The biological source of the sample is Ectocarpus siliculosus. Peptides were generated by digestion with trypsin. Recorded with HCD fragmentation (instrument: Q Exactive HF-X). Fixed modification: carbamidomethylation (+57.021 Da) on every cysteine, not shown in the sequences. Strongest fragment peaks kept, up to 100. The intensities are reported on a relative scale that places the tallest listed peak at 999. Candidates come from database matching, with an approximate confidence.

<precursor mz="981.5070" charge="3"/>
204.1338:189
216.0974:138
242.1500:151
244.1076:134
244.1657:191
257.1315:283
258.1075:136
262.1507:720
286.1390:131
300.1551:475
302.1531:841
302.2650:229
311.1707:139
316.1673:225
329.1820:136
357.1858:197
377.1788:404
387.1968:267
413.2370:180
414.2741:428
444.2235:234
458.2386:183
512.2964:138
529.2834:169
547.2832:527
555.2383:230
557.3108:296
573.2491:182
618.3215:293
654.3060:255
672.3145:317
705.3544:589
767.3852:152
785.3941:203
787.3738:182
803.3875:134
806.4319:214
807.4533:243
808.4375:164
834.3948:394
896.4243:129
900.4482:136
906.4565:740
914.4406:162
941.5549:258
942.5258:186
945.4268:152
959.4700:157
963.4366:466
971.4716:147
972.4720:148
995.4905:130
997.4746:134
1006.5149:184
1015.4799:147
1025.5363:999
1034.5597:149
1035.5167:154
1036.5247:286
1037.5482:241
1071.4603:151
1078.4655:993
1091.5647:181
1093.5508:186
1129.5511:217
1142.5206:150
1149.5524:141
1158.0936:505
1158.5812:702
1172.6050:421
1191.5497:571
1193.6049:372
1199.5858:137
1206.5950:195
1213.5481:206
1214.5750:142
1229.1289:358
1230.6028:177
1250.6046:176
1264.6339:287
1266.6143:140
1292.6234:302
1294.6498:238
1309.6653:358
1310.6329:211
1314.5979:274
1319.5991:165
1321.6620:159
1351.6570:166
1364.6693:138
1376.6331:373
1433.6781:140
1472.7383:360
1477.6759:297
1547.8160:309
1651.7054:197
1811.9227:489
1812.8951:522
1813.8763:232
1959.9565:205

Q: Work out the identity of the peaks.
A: [(387.20, "y3"), (444.22, "y4"), (1025.54, "y10"), (1172.61, "y11"), (1309.67, "y12"), (1472.74, "y13"), (1811.92, "y16"), (906.46, "y16(2+)"), (1129.55, "y19(2+)"), (1158.09, "y20(2+)"), (1229.13, "y22(2+)"), (1264.63, "y23(2+)"), (302.15, "b3"), (557.31, "b6"), (1036.52, "b19(2+)"), (1093.55, "b20(2+)"), (1193.60, "b22(2+)"), (1292.62, "y12-17"), (971.47, "y17-17(2+)"), (1149.55, "y20-17(2+)"), (316.17, "AML internal"), (787.37, "PEIYHF internal")]

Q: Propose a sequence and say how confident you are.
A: VAMLAAAGWIFPEIYHFPGNTVLGPDR [99%]

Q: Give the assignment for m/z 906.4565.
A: Peak at m/z 906.4565, assigned y16(2+): the last 16 residues (PEIYHFPGNTVLGPDR), charge 2+.